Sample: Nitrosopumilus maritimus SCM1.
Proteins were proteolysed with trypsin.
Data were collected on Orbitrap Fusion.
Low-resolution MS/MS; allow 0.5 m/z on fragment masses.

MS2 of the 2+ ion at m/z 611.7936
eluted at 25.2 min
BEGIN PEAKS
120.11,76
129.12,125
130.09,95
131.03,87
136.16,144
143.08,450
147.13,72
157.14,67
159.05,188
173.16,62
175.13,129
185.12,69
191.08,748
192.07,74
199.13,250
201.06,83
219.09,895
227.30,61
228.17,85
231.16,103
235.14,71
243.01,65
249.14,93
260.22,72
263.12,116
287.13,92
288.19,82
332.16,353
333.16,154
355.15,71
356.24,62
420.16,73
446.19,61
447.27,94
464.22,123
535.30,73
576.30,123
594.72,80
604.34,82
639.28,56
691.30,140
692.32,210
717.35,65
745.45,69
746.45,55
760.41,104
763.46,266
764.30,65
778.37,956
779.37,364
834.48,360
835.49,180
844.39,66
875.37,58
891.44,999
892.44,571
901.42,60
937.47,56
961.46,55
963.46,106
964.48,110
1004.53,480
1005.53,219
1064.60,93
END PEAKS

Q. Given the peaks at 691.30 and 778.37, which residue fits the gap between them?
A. For a gap of 87.07, the match is serine (S), with residue mass 87.03.

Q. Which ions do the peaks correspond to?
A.
ion	m/z
y1+	147.13
y2+	333.16
y3+	447.27
y4+	576.30
y5+	691.30
y6+	778.37
y7+	891.44
y7++	446.19
y8+	1004.53
b2+	219.09
b3+	332.16
y1-H2O+	129.12
y6-H2O+	760.41
b2-H2O+	201.06
a2+	191.08
imm W	159.05
y6+ iso1	779.37
y7+ iso1	892.44
y8+ iso1	1005.53

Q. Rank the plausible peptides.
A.
1) SMIISDENWK (confident)

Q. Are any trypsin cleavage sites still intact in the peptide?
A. None present.

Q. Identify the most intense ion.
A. Assignment for m/z 891.44: y7+, i.e. the last 7 residues (ISDENWK), charge 1+.

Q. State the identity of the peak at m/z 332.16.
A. m/z: 332.16 | Ion: b3+ | Description: the first 3 residues (SMI), charge 1+